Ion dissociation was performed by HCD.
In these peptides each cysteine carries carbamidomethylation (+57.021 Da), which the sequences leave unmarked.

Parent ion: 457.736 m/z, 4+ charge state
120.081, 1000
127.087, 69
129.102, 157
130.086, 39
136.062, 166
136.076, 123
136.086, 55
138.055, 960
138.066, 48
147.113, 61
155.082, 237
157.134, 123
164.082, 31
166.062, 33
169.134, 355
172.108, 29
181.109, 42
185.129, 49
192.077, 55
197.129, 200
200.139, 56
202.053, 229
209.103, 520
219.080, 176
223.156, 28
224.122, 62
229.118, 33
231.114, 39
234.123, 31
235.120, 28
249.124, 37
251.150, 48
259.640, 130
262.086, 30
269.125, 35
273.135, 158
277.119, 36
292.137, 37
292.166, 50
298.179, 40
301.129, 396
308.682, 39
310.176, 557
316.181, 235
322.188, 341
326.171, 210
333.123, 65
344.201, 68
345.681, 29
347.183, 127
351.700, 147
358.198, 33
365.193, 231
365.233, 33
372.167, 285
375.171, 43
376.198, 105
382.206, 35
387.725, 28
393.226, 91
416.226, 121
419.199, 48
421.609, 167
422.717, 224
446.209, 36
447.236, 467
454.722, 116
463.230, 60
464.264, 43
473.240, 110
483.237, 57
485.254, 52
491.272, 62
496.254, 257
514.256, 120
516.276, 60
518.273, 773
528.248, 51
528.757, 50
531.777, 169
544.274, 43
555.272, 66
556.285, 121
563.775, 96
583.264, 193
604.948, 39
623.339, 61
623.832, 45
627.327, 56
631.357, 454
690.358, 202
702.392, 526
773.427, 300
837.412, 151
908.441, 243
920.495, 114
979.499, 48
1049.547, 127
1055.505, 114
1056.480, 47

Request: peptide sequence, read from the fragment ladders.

The precursor is at m/z 457.736, its charge is 4+, and its neutral mass is 1826.915 Da.

y-ion series, C-terminus onward, starting at 19.018 (water plus a proton):
y1 147.113: +128.095 = K
y2 310.176: +163.063 = Y
y3 447.236: +137.060 = H
y4 518.273: +71.037 = A
y5 631.357: +113.084 = L/I
y6 702.392: +71.035 = A
y7 773.427: +71.035 = A
y8 920.495: +147.068 = F
y9 1049.547: +129.052 = E
What is left from the last y ion to MH+: 778.38 = an unresolved gap

b fragments, read from the N-terminus, starting with one proton (1.007):
b2 219.080: +218.073 = a gap consistent with A + M(+15.99), or M + S
b3 333.123: +114.043 = N
b4 446.209: +113.086 = L/I
b5 583.264: +137.055 = H
b 908.441: +325.177 = an unresolved gap
b 1055.505: +147.064 = F

Across the two ladders, b 583.264 to the complement of y 1049.547: 196.12 = a gap consistent with P + V

Putting the steps together: [218.073 Da]NLH[196.12 Da]EFAALAHYK. This is not a full sequence. L is written for L/I.

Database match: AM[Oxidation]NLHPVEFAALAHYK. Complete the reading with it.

- AM[Oxidation]: calculated 218.073, observed 218.073
- PV: calculated 196.121, observed 196.12
Whole peptide: calculated 1826.914 Da, measured 1826.915.

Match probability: 99%
Peak assignments:
mz,ion
147.113,y1
310.176,y2
447.236,y3
224.122,y3(2+)
518.273,y4
259.640,y4(2+)
631.357,y5
316.181,y5(2+)
702.392,y6
351.700,y6(2+)
773.427,y7
920.495,y8
1049.547,y9
623.339,y11(2+)
219.080,b2
333.123,b3
446.209,b4
583.264,b5
292.137,b5(2+)
908.441,b8
454.722,b8(2+)
1055.505,b9
528.248,b9(2+)
563.775,b10(2+)
129.102,y1-H2O
130.086,y1-NH3
292.166,y2-H2O
516.276,y9-H2O(2+)
155.082,b2-CH4SO
269.125,b3-CH4SO
382.206,b4-CH4SO
555.272,a5
157.134,int(AL-CO)
169.134,int(PV-CO)
181.109,int(AH-CO)
185.129,int(AL)
197.129,int(PV)
209.103,int(AH)
223.156,int(LH-CO)
229.118,int(VE)
235.120,int(HP)
249.124,int(EF-CO)
251.150,int(LH)
262.086,int(M[Oxidation]N)
273.135,int(HY-CO)
277.119,int(EF)
301.129,int(HY)
322.188,int(LAH)
326.171,int(PVE)
365.193,int(NLH)
372.167,int(AHY)
375.171,int(M[Oxidation]NL)
393.226,int(ALAH)
463.230,int(HPVE)
473.240,int(PVEF)
485.254,int(LAHY)
544.274,int(PVEFA)
120.081,immonium F
136.076,immonium Y